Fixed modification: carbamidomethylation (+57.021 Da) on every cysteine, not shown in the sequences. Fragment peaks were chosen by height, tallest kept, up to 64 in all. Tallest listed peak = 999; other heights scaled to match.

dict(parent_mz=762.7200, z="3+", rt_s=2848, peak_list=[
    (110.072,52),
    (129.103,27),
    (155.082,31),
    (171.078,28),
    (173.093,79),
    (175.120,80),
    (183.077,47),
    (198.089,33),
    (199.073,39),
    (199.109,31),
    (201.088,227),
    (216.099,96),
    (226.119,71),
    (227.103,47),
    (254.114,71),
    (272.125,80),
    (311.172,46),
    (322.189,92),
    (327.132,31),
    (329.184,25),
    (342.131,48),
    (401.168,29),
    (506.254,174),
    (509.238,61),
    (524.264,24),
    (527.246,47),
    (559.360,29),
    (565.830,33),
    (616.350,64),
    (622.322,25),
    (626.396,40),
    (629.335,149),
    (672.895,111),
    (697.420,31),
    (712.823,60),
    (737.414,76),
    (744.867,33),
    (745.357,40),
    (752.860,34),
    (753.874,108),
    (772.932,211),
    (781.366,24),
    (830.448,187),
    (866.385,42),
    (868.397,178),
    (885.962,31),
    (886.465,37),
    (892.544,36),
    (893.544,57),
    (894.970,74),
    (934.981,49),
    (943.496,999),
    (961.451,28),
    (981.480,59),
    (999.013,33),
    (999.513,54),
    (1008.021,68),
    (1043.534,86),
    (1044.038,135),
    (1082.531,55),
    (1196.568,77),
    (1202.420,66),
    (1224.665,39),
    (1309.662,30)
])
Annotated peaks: [(173.093, "a2"), (175.120, "y1"), (183.077, "b2-H2O"), (199.109, "EP-CO internal"), (201.088, "b2"), (226.119, "PQ internal"), (227.103, "EP internal"), (254.114, "b3-H2O"), (272.125, "b3"), (342.131, "PED internal"), (401.168, "b4"), (565.830, "y10 2+"), (616.350, "y11 2+"), (626.396, "y5"), (672.895, "y12 2+"), (737.414, "y13 2+"), (772.932, "y14 2+"), (830.448, "y15 2+"), (885.962, "y16-H2O 2+"), (886.465, "y16-NH3 2+"), (894.970, "y16 2+"), (934.981, "y17-NH3 2+"), (943.496, "y17 2+"), (999.013, "y18-H2O 2+"), (999.513, "y18-NH3 2+"), (1008.021, "y18 2+"), (1043.534, "y19 2+"), (1044.038, "y19 2+ M+1")]
Proposed sequence: EAAEPEDAELTFGSGRPQLLR [0.99]
Molecular formula: C98H156N28O35; Calculated mass: 2285.1288 Da; Matched intensity: 61%; Stretches of unproven order: E1-A2, F12-R16, P17-L20

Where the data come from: Sample organism: Homo sapiens. Peptide fragmentation: HCD.